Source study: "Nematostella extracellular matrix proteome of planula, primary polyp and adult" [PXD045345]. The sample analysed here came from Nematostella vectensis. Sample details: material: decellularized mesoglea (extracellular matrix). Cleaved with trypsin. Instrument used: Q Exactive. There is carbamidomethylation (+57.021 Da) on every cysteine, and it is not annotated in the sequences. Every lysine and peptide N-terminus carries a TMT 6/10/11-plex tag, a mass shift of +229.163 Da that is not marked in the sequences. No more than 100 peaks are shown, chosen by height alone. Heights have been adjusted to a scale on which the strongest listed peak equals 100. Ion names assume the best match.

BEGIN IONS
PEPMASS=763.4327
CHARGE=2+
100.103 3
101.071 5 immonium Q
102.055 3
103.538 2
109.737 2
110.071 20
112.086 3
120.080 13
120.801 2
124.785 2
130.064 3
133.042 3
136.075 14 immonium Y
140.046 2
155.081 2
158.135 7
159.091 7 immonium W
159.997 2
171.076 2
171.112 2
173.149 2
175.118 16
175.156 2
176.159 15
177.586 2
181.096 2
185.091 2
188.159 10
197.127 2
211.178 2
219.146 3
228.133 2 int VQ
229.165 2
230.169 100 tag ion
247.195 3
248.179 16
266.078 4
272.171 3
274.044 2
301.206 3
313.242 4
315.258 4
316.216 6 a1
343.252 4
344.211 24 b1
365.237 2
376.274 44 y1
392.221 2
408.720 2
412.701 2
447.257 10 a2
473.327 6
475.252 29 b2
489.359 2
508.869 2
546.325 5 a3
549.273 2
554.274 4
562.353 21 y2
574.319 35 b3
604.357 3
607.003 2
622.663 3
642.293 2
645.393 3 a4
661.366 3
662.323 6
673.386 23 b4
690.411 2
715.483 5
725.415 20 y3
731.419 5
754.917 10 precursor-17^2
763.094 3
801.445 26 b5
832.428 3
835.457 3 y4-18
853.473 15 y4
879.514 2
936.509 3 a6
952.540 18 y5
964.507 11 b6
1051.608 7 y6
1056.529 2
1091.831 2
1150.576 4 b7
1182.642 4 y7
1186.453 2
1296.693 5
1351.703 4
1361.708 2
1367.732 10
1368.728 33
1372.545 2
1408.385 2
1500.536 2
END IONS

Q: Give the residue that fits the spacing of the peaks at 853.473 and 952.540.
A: The interval measures 99.067 and matches valine (V), residue mass 99.068.

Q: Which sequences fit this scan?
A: NMVVQYWK (prob. 99%)

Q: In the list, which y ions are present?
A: y1, y2, y3, y4, y5, y6 and y7.